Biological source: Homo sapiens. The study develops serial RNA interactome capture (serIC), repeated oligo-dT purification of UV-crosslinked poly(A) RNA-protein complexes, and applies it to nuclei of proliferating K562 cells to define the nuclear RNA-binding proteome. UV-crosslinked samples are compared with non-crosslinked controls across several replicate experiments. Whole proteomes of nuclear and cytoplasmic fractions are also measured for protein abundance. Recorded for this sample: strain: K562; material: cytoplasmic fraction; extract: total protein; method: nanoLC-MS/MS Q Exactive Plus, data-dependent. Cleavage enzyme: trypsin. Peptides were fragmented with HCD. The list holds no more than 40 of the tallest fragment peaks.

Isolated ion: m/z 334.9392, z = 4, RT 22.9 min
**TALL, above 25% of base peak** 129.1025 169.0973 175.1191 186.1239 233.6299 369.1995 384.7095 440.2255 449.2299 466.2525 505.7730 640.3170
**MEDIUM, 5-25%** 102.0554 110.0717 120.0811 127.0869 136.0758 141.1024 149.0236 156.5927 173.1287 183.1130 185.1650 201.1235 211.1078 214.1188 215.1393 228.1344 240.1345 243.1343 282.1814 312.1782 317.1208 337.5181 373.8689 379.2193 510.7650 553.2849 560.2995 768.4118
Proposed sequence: LNVLEKSSPGHR [99%]
Mods: none | Formula: C57H97N19O18 | Monoisotopic mass: 1335.7259 Da | Precursor mass error: +1.3 ppm | Bonds covered: 10 of 11 | Protein match: Elongation factor 1-delta (EEF1D, P29692) | Location: 112-123
Labelled peaks: immonium E at 102.06 | immonium H at 110.07 | y2++ at 156.59 | y1 at 175.12 | internal NV-CO at 186.12 | b2-NH3 at 211.11 | internal NV at 214.12 | internal LE-CO at 215.14 | b2 at 228.13 | y4++ at 233.63 | internal LE at 243.13 | y2 at 312.18 | y9+++ at 337.52 | y3 at 369.20 | y7++ at 384.71 | y8-H2O++ at 440.23 | y8++ at 449.23 | y4 at 466.25 | y9++ at 505.77 | y5 at 553.28 | y6 at 640.32 | y7 at 768.41